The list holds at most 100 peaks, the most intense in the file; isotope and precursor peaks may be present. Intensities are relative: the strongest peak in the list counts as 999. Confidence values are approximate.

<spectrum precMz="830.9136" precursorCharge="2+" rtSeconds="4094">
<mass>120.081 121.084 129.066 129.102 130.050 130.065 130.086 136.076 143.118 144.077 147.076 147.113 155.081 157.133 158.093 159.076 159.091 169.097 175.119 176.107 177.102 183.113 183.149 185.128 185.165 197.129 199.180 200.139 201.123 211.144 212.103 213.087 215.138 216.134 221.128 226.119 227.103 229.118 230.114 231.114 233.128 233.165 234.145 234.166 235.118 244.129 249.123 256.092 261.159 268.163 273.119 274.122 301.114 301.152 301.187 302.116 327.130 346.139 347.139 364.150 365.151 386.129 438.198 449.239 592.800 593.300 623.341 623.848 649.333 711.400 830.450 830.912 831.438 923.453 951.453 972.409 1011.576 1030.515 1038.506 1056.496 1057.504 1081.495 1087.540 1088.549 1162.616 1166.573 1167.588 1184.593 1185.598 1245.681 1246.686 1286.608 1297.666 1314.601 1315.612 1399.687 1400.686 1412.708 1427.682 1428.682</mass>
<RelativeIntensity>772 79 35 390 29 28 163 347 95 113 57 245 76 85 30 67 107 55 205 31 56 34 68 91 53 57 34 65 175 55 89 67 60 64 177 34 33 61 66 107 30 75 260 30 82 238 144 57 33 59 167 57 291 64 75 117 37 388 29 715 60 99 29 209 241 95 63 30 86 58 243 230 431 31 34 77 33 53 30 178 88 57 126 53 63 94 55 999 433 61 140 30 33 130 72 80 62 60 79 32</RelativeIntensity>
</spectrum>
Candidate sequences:
1. FTDIPGGFDALSAISK with a sodium ion in place of a proton (+21.982 Da) (unlocalised)	probable
Source protein: Uncharacterized protein (PTTT1_LOCUS15334, A0A8J9T9Z0)
Organism: Phaeodactylum tricornutum
Peak labels:
147.113 y1+
234.145 y2+
1030.515 y10+
1087.540 y11+
1184.593 y12+
592.800 y12++
1297.666 y13+
1412.708 y14+
249.123 b2+
364.150 b3+
972.409 b9+
1314.601 b13+
1427.682 b14+
129.102 y1-H2O+
130.086 y1-NH3+
216.134 y2-H2O+
1166.573 y12-H2O+
231.114 b2-H2O+
346.139 b3-H2O+
221.128 a2+
1286.608 a13+
1399.687 a14+
830.912 p++
155.081 int(PG)
157.133 int(AL-CO)
159.076 int(SA)
183.113 int(LS-H2O)
183.149 int(IP-CO)
185.128 int(AL)
201.123 int(LS)
211.144 int(IP)
212.103 int(PGG)
229.118 int(DI)
120.081 imm(F)
121.084 imm(F) isotope
347.139 b3-H2O+ isotope
365.151 b3+ isotope
593.300 y12++ isotope
1088.549 y11+ isotope
1185.598 y12+ isotope
1315.612 b13+ isotope
1400.686 a14+ isotope
1428.682 b14+ isotope

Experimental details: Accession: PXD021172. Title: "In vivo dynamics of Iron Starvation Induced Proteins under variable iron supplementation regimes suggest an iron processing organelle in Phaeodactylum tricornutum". Sample: Phaeodactylum tricornutum. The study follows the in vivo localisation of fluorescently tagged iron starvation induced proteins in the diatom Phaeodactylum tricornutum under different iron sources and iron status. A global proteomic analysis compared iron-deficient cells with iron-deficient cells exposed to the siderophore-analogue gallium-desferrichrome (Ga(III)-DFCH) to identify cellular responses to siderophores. Experimental condition: material: cells. The digesting enzyme was trypsin. Mass spectrometer used: Q Exactive Plus.